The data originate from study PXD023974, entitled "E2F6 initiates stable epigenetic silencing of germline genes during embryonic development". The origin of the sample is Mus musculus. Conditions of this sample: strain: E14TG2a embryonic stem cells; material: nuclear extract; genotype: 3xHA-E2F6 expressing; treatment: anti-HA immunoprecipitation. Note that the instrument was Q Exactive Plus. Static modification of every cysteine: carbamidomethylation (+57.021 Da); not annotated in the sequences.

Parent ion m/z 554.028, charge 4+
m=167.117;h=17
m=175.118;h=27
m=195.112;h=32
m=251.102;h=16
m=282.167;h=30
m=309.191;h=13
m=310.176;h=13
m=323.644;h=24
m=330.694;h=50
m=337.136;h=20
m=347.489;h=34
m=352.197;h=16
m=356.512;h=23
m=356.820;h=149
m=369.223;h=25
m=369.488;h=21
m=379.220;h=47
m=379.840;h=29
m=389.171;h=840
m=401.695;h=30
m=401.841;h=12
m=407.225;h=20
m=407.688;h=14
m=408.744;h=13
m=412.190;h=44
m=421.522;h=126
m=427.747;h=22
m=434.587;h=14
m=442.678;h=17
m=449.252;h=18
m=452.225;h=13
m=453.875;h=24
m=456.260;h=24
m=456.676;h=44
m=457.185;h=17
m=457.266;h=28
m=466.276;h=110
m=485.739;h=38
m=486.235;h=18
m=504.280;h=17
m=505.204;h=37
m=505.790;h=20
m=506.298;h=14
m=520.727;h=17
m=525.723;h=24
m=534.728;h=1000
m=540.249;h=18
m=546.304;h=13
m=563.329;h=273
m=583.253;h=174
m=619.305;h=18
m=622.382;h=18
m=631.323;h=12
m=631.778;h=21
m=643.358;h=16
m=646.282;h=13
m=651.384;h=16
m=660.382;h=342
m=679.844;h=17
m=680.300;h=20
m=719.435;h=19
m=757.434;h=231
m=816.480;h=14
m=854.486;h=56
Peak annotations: 175.118 is y1 | 369.223 is y3 | 466.276 is y4 | 563.329 is y5 | 282.167 is y5++ | 660.382 is y6 | 330.694 is y6++ | 757.434 is y7 | 379.220 is y7++ | 854.486 is y8 | 427.747 is y8++ | 534.728 is b8++ | 356.820 is b8+++ | 583.253 is b9++ | 389.171 is b9+++ | 631.778 is b10++ | 421.522 is b10+++ | 680.300 is b11++ | 453.875 is b11+++ | 352.197 is y3-NH3 | 449.252 is y4-NH3 | 546.304 is y5-NH3 | 643.358 is y6-NH3 | 401.695 is b6-H3PO4++ | 485.739 is b8-H3PO4++ | 525.723 is b8-H2O++ | 631.323 is b11-H3PO4++ | 679.844 is b12-H3PO4++ | 167.117 is internal PP-CO | 195.112 is internal PP | 486.235 is b8-H3PO4++ isotope
Best match: RRRS[+79.9663]PS[+79.9663]PAPPPPPPPPPPR (0.99)
Protein's organism: Mus musculus
Order not fixed by the main ion series: R1-A8